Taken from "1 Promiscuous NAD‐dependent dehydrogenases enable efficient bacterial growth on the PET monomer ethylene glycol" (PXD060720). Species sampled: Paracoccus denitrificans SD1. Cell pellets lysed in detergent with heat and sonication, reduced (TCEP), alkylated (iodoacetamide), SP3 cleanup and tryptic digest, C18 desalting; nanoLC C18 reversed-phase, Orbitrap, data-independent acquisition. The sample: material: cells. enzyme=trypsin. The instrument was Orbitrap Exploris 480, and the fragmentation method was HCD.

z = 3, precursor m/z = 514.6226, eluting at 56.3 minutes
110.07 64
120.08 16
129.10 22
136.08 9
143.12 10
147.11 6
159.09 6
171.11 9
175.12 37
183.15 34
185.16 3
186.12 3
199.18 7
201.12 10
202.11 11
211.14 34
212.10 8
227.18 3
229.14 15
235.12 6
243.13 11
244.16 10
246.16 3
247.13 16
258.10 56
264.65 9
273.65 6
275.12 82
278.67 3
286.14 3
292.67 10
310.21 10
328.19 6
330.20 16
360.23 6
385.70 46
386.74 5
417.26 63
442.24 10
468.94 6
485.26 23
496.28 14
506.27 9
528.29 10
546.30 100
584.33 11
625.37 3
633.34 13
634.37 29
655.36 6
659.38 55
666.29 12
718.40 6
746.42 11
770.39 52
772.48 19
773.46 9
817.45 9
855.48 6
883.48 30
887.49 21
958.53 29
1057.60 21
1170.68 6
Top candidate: HHPLVADLLEGGKR
Confidence in the match: very strong, 99%
Formula: C68H112N22O19 | Theoretical neutral mass: 1540.8474 Da | Cleavages seen: 12 of 13 | Species: Paracoccus denitrificans | Observed mass: 1540.846 Da
Fragment annotation: 546.30: y5 | 275.12: b2 | 110.07: imm(H) | 417.26: y4 | 659.38: y6 | 770.39: b7 | 385.70: b7++ | 175.12: y1 | 183.15: PL-CO internal | 211.14: PL internal | 883.48: b8 | 634.37: y12++ | 958.53: y9 | 485.26: b4 | 1057.60: y10 | 887.49: y8 | 247.13: a2 | 330.20: y6++ | 496.28: PLVAD internal | 243.13: b4++ | 584.33: b5 | 292.67: b5++ | 442.24: b8++ | 528.29: y5-H2O | 143.12: VA-CO internal | 310.21: PLV internal | 171.11: VA internal | 264.65: y5-H2O++ | 199.18: LL-CO internal | 855.48: a8 | 1170.68: y11 | 468.94: y13+++ | 273.65: y5++ | 328.19: b6++ | 655.36: b6 | 235.12: HP internal | 360.23: y3 | 386.74: y7++ | 286.14: VAD internal | 227.18: LL internal | 625.37: y12-H2O++ | 186.12: GK internal